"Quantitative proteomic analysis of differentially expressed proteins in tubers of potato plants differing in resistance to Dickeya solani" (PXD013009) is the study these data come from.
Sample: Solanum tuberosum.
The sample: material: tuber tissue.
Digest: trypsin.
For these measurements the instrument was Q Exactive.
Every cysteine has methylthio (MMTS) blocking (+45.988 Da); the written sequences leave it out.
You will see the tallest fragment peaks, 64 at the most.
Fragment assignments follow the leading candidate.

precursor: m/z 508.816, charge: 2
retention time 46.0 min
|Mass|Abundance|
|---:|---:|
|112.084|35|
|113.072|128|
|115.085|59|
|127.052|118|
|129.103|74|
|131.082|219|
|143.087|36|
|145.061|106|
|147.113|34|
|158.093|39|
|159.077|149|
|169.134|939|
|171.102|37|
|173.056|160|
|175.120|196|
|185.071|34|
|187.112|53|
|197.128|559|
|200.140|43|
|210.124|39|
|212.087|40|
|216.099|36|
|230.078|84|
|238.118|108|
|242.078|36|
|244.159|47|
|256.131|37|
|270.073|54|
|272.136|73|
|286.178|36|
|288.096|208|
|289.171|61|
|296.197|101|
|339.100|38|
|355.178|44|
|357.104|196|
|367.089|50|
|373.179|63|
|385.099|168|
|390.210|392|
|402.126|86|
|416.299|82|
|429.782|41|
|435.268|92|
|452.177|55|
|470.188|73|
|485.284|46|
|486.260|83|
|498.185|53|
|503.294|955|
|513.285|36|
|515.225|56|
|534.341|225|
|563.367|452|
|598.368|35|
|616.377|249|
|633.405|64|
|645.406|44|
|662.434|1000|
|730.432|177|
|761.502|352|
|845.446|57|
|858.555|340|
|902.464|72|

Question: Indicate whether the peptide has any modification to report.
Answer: No, none to report.

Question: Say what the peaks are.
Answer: 147.113 y1 +K | 416.299 y3 +IR | 563.367 y4 +F | 662.434 y5 +V | 761.502 y6 +V | 858.555 y7 +P | 429.782 y7 2+ | 159.077 b2 +GT | 256.131 b3 +P | 129.103 y1-H2O | 645.406 y5-NH3 | 238.118 b3-H2O | 131.082 a2 | 296.197 internal PVV

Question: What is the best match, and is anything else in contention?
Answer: {"GTPVVFIRK": "near certain"}

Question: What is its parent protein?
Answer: Cysteine protease inhibitor 10 (O24383), residues 66 to 74 (not unique: other genes encoding it, 4).

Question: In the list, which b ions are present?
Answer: b2 and b3.